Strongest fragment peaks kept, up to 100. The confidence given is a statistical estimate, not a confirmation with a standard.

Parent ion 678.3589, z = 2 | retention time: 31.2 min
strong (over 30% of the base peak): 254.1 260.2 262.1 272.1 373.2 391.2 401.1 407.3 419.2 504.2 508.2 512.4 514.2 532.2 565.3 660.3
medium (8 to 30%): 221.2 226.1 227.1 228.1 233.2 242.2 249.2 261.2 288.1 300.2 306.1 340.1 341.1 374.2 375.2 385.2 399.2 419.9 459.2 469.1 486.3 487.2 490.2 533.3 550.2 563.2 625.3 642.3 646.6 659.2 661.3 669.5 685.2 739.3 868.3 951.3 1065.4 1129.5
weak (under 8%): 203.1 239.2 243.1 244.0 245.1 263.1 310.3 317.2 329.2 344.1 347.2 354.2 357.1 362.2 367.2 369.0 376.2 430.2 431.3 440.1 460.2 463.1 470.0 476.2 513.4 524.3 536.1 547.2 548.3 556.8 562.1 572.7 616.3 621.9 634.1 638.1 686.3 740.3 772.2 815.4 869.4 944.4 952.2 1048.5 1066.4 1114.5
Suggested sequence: LLNM[+15.9949]ENILHSR (confidence 0.99)
PTMs: oxidation on M4 | Elemental formula: C57H98N18O18S | Calculated mass: 1354.7027 Da | Mass error: +0.4 ppm | Backbone bonds with an ion: 8 of 10 | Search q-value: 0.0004 | Source protein: Negative regulator of genetic competence ClpC/MecB (clpC, P37571)
Interpreted peaks: b2 at 227.1, y2-NH3 at 245.1, y2 at 262.1, y3 at 399.2, y8 2+ at 508.2, y4 at 512.4, y4 M+1 at 513.4, y9 2+ at 565.3, y5 at 625.3, p-H2O 2+ at 669.5, y6 at 739.3, y6 M+1 at 740.3, y7 at 868.3, y7 M+1 at 869.4, y9 at 1129.5

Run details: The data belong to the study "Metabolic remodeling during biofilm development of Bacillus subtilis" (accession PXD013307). The biological material was derived from Bacillus subtilis subsp. subtilis NCIB 3610 = ATCC 6051 = DSM 10. Sample details: strain: NCIB 3610; material: pellicle biofilm cells; time: 28 h. Enzyme: trypsin. MS2 fragmentation method: HCD. Expect fragment mass errors of up to 0.5 m/z.